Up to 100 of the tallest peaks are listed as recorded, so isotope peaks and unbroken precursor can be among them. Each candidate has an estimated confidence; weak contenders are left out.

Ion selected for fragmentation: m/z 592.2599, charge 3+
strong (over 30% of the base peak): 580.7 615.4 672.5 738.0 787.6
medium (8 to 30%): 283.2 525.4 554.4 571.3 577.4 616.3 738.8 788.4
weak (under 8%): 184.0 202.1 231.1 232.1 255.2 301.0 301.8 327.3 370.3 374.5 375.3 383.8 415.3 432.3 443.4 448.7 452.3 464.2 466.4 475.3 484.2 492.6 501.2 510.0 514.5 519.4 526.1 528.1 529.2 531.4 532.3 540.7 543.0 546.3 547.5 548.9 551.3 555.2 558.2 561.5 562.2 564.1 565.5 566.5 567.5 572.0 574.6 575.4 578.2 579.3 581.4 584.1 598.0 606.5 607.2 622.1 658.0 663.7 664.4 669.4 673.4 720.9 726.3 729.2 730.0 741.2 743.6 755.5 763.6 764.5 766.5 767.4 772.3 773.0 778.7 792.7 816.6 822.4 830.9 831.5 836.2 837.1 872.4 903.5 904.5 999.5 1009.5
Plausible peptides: {"[Carbamidomethyl]-GSVMNPNDHPHGGGEGR": "75%", "another sequence or form": "25%"}
Ion assignments:
738.0 y14++
615.4 y12++
787.6 y15++
672.5 y13++
525.4 y15+++
283.2 b3-H2O
529.2 b5-NH3
301.0 b3
772.3 b15++
452.3 y9++
766.5 y8
546.3 b5
383.8 y8++
184.0 b2-H2O
830.9 y16++
232.1 y2
202.1 b2
532.3 y6
903.5 y9
547.5 b5 isotope
904.5 y9 isotope
767.4 y8 isotope

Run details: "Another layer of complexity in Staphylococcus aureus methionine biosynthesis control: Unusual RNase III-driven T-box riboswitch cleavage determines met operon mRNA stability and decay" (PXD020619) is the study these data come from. The specimen is from Staphylococcus aureus subsp. aureus str. Newman. Protease used: trypsin. Which fragmentation method? CID. The fragment scans are low resolution (about ±0.5 m/z).